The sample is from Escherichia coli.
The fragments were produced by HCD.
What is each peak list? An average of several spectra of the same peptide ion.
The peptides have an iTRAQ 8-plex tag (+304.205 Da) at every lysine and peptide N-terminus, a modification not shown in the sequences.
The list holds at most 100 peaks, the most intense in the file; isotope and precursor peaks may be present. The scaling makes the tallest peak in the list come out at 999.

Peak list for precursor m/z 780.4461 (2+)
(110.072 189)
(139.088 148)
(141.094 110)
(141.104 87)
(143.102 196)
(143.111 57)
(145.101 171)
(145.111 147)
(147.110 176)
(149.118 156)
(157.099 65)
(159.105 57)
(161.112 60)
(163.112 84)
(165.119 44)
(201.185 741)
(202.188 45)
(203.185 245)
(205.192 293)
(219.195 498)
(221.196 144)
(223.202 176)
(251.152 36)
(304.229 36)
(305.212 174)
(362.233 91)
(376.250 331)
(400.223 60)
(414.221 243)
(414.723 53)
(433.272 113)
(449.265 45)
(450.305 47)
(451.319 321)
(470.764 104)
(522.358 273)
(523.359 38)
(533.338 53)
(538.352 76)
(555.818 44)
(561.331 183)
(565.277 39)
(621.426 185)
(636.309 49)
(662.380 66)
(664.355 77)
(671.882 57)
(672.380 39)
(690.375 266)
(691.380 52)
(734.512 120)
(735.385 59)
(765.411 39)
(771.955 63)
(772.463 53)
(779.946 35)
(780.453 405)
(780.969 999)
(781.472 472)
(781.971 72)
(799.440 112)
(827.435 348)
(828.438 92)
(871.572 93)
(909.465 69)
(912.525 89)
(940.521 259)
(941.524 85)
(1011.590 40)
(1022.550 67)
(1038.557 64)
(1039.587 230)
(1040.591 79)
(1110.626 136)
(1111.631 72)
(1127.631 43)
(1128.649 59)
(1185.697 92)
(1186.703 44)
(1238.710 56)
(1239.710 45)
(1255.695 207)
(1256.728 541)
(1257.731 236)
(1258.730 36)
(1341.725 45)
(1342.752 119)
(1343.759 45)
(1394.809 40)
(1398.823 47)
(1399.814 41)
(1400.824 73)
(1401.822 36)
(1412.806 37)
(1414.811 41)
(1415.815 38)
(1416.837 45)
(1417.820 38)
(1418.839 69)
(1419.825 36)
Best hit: GSTNTSGISK (confidence 0.90)
Modifications: only the fixed ones | Chemical formula: C51[13C]14H114N18[15N]2O23 | Matched intensity: 11%
Assigned peaks: precursor++ 780.45, y1 451.32, tag ion 305.21, b1 362.23, b4 664.36, y2 538.35, b7 909.47, b8 1022.55, precursor-NH3++ 771.96, precursor-NH3++ M+1 772.46, b2 449.27, b5 765.41